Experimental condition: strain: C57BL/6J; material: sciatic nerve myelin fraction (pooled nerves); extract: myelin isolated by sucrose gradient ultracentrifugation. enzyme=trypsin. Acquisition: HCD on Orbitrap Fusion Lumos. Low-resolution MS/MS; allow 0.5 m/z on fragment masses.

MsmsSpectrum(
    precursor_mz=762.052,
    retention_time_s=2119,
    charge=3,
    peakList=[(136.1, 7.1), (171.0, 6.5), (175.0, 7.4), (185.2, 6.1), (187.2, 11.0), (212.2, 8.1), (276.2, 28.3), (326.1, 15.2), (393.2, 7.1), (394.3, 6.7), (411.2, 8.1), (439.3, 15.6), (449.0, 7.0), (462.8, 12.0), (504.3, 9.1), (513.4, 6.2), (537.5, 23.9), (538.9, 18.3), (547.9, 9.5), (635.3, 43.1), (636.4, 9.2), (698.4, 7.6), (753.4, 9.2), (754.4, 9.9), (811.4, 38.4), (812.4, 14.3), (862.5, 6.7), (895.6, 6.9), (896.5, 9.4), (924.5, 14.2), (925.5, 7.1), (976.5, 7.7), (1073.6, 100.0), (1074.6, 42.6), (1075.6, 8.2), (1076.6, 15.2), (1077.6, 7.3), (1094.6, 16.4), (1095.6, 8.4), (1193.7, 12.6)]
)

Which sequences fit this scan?
VVHCSDLGLTSVPNNIPFDTR
Assignment confidence: 0.99

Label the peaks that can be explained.
ion	m/z
y1	175.0
y2	276.2
y5	635.3
y7	862.5
y8	976.5
y9	1073.6
y9^2	537.5
b4	439.3
b7	754.4
b8	811.4
b9	924.5
b9^2	462.8
b10^2	513.4
b10-18^2	504.3
b11-18	1094.6
b11-18^2	547.9
b12-18	1193.7
a4	411.2
a9	896.5
y5 M+1	636.4
b8 M+1	812.4
b9 M+1	925.5
y9 M+1	1074.6
b11-18 M+1	1095.6

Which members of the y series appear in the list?
y1, y2, y5, y7, y8 and y9.